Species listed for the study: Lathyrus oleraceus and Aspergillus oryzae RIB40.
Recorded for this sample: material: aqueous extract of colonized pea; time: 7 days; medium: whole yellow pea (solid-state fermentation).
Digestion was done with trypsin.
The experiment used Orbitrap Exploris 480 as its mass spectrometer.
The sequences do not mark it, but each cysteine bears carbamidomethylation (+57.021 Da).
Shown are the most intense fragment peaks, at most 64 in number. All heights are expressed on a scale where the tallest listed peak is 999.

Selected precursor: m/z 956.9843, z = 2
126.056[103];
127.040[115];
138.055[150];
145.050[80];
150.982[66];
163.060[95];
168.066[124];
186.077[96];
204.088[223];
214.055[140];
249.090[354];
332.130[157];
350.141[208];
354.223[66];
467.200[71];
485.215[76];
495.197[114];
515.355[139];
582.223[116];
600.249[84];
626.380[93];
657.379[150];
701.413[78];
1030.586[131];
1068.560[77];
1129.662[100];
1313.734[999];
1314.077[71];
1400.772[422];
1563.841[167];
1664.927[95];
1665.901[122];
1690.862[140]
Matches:
1. TM(+15.99)TYSPSVEVTADVAVVK	90%
Modifications: oxidation on M2; Molecular formula: C83H137N19O30S; Explained intensity: 62%; From protein: probable leucine aminopeptidase 2 (lap2, Q2ULM2); Order not fixed by the main ion series: T1-M2, P6-S7, E9-T11, A12-D13, V14-K18
Fragment annotation: 1313.73 y13, 1400.77 y14, 249.09 b2, 350.14 b3, 1563.84 y15, 332.13 b3-H2O, 657.38 y13(2+), 515.36 y5, 1030.59 y10, 582.22 b5-H2O, 495.20 b4-H2O, 1129.66 y11, 600.25 b5, 701.41 y7